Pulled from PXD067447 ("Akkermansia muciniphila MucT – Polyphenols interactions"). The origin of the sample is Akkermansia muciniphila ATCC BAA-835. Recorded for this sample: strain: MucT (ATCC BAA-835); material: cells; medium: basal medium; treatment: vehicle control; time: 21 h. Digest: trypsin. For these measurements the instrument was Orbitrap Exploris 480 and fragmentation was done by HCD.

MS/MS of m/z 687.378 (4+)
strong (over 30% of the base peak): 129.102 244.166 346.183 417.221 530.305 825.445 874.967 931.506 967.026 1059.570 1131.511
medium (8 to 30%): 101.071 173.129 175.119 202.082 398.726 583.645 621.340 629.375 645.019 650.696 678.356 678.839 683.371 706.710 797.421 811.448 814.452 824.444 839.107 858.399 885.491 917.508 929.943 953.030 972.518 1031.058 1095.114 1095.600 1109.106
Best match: SNIKFARPHRPSVEELAQGVLAGNR
Chance of being right: 99%
Other contenders: none
Chemical formula: C119H196N40O35; Theoretical neutral mass: 2745.4787 Da; Matched intensity: 67%; Bond coverage: 11 of 24; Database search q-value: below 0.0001; Source protein: LAO/AO transport system ATPase (Amuc_2020, B2UP59); Organism: Akkermansia muciniphila
Annotation: 530.305 y5; 967.026 b17(2+); 1059.570 b19(2+); 417.221 y4; 874.967 b15(2+); 931.506 b16(2+); 346.183 y3; 814.452 y8; 706.710 b19(3+); 621.340 b16(3+); 645.019 b17(3+); 583.645 b15(3+); 101.071 immonium Q; 1109.106 b20(2+); 202.082 b2; 629.375 y6; 811.448 y22(3+); 1031.058 b18(2+); 797.421 y8-NH3; 885.491 y9; 175.119 y1